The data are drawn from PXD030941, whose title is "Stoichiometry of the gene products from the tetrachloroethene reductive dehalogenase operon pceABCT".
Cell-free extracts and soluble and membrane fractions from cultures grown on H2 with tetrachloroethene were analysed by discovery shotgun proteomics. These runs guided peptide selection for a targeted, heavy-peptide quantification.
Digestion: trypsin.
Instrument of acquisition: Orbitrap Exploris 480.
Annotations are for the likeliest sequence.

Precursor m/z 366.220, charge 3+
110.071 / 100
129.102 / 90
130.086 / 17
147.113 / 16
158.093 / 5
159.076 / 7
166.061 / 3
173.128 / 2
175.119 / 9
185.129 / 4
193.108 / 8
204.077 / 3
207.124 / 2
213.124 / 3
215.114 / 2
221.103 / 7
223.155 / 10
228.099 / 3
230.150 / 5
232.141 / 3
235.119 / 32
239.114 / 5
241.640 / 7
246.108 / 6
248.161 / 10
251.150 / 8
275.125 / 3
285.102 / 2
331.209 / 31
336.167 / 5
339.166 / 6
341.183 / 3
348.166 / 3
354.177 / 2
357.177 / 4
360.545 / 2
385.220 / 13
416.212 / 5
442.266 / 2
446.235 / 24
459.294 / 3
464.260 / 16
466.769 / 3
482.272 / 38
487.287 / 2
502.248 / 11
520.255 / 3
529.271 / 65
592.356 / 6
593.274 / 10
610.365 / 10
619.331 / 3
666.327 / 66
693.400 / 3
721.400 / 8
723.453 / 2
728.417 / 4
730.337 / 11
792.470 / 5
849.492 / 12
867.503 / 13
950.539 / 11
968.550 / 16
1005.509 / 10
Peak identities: imm(H) 110.071; y1-H2O+ 129.102; y1-NH3+ 130.086; y1+ 147.113; b2-NH3+ 213.124; internal TGS-H2O 228.099; b2+ 230.150; y4++ 241.640; internal TGS 246.108; y2+ 248.161; internal PHT 336.167; b4-NH3+ 357.177; p-NH3+++ 360.545; y3+ 385.220; a5+ 459.294; y4-H2O+ 464.260; b9-H2O++ 466.769; y4+ 482.272; b5+ 487.287; y5-H2O+ 592.356; y5+ 610.365; y6+ 723.453; y7-H2O+ 792.470; b8+ 849.492; y8+ 867.503; b9+ 950.539; y9+ 968.550
Potential peptides: {"KTGSIKPHTK": "confident, 99%"}
Modified residues: none
Elemental formula: C48H85N15O14
Cleavage: one end was not made by the enzyme
Order not shown by the fragments: G3-S4